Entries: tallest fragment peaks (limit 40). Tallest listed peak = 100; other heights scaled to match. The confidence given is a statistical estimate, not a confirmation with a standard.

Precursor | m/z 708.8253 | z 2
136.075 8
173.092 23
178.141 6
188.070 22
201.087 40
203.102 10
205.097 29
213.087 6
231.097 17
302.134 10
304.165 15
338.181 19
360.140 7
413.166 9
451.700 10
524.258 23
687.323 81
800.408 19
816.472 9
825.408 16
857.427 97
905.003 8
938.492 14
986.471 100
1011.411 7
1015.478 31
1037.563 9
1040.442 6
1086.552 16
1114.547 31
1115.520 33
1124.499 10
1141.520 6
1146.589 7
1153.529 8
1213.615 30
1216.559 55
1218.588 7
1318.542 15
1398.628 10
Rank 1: AETEEGIYWRY
P(correct): 99%
Modified residues: none | Chemical formula: C65H89N15O21 | Calculated mass: 1415.6357 Da | Cleavages seen: 8 of 10 | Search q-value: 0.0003 | Measured neutral mass: 1415.636 Da | Stretches of unproven order: A1-E2, R10-Y11
Fragment annotation: imm(Y) 136.075, a2 173.092, b2 201.087, ET-CO internal 203.102, ET-H2O internal 213.087, ET internal 231.097, b3 302.134, y2 338.181, ETE internal 360.140, b4-H2O 413.166, y3 524.258, y4 687.323, y5 800.408, y6 857.427, y7 986.471, y8 1115.520, y9 1216.559

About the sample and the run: The sample was taken from Homo sapiens. The study asks whether proteasome-catalyzed peptide cis-splicing generates HLA class I-bound HIV-1 epitopes on infected cells. HLA-I peptides were immunoprecipitated from HIV-1-infected and uninfected human cell lines (C8166 T cells and CD4.221 single HLA allele transfectants) and sequenced de novo by LC-MS/MS to find spliced viral peptides. Sample details: strain: C8166; material: T cell line cells; treatment: HIV-1 IIIB infection; extract: HLA class I-bound peptides (W6/32 immunoprecipitation). Proteolytic digestion was not part of the sample preparation. Instrument for these spectra: Orbitrap Fusion Lumos.